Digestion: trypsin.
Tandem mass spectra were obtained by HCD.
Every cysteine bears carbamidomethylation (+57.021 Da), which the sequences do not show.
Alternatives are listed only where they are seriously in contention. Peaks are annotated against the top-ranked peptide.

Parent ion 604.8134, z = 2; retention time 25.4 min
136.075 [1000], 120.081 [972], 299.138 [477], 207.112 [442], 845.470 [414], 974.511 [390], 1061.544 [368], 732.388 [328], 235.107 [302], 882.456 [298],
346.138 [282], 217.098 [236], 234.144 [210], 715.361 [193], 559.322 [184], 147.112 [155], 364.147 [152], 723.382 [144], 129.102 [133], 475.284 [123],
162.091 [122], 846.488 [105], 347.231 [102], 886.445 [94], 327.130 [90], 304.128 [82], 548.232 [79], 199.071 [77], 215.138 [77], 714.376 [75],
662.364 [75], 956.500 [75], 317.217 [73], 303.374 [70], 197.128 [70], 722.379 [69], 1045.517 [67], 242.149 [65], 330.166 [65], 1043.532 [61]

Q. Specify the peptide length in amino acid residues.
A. Residues: 10.

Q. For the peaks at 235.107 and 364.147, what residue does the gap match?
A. The interval measures 129.040 and matches glutamate (E), residue mass 129.043.

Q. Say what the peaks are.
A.
* 147.112 = y1 +K
* 234.144 = y2 +S
* 347.231 = y3 +L
* 475.284 = y4 +Q
* 732.388 = y6 +QE
* 845.470 = y7 +L
* 974.511 = y8 +E
* 1061.544 = y9 +S
* 235.107 = b2 +FS
* 364.147 = b3 +E
* 129.102 = y1-H2O
* 714.376 = y6-H2O
* 715.361 = y6-NH3
* 956.500 = y8-H2O
* 1043.532 = y9-H2O
* 217.098 = b2-H2O
* 346.138 = b3-H2O
* 207.112 = a2
* 242.149 = int(LQ)
* 330.166 = int(SEL)
* 120.081 = immonium F

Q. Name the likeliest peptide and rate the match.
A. FSELQEQLSK (very strong)